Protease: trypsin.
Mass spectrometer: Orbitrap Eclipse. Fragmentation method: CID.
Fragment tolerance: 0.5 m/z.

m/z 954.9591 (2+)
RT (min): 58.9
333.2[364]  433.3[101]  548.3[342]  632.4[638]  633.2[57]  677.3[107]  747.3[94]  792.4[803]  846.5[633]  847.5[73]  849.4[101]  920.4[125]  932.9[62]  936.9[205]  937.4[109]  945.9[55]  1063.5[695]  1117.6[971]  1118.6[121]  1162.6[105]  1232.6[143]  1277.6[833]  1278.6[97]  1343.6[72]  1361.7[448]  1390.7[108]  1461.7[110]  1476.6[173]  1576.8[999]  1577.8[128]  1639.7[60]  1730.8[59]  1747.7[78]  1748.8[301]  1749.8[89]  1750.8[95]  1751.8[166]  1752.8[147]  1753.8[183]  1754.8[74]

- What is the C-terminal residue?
  Arginine, i.e. R.

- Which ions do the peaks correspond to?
  y3 +GTR at 333.2, y6 +LAD at 632.4, y7 +D at 747.3, y8 +V at 846.5, y11 +GVD at 1117.6, y12 +D at 1232.6, y13 +E at 1361.7, y14 +D at 1476.6, b1 +[TMTpro]-Q at 433.3, b2 +D at 548.3, b3 +E at 677.3, b4 +D at 792.4, b5 +G at 849.4, b7 +VD at 1063.5, b8 +V at 1162.6, b9 +D at 1277.6, b10 +L at 1390.7, b11 +A at 1461.7, b12 +D at 1576.8, y13-H2O at 1343.6, a6 at 920.4, precursor-H2O(2+) at 945.9, y8 M+1 at 847.5, y11 M+1 at 1118.6, b9 M+1 at 1278.6, b12 M+1 at 1577.8

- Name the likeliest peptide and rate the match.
  [TMTpro]-QDEDGVDVDLADGTR
P(correct): 99%

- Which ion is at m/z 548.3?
  m/z 548.3 represents b2, namely the first 2 residues (QD), charge 1+.

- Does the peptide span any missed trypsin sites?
  Missed cleavages: none.

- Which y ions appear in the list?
  y3, y6, y7, y8, y11, y12, y13 and y14.

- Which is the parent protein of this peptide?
  Rifampin monooxygenase (KY5_0184, A0A291Q0U3), residues 127 to 141.